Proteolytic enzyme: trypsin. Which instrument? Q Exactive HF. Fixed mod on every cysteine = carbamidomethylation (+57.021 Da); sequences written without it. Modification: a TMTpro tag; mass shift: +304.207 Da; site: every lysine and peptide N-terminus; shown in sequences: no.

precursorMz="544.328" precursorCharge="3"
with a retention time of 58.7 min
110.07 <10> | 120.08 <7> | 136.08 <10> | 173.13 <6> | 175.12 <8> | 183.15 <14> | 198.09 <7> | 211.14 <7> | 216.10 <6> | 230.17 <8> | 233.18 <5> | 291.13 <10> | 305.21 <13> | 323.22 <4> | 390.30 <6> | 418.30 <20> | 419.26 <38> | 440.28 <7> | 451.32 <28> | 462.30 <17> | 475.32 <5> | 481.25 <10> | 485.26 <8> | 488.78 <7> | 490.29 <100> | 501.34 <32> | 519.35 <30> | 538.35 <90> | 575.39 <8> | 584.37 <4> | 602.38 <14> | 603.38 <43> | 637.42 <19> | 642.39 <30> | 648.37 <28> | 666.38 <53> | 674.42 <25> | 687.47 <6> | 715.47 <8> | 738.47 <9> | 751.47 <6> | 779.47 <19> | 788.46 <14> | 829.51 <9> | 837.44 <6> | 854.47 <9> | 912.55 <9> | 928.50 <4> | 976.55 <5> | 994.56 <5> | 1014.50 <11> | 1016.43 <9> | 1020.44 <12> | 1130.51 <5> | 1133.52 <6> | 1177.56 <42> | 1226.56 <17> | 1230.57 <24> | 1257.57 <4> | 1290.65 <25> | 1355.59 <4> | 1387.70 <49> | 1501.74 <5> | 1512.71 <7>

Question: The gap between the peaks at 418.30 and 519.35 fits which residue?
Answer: Spacing 101.05 -> threonine (T), residue mass 101.05.

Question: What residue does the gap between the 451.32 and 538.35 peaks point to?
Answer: The match is serine (S): gap 87.03, residue mass 87.03.

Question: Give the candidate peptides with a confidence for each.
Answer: LTM(+15.99)LNTVSK
Assignment confidence: 99%

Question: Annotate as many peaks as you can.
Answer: 451.32 = y(1) +K, 538.35 = y(2) +S, 637.42 = y(3) +V, 738.47 = y(4) +T, 418.30 = b(1) +L, 519.35 = b(2) +T, 666.38 = b(3) +M(+15.99), 779.47 = b(4) +L, 994.56 = b(6) +NT, 501.34 = b(2)-H2O, 602.38 = b(3)-CH4SO, 648.37 = b(3)-H2O, 715.47 = b(4)-CH4SO, 829.51 = b(5)-CH4SO, 976.55 = b(6)-H2O, 390.30 = a(1), 751.47 = a(4), 305.21 = tag ion

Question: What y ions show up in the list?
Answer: y1, y2, y3 and y4.

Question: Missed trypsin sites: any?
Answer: Missed sites: 0.

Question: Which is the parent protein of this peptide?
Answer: Endophilin-A2 (Sh3gl1, O35964), residues 68 to 76.

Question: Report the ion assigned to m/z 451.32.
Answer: What appears at m/z 451.32 is y(1), namely the last residue (K), charge 1+.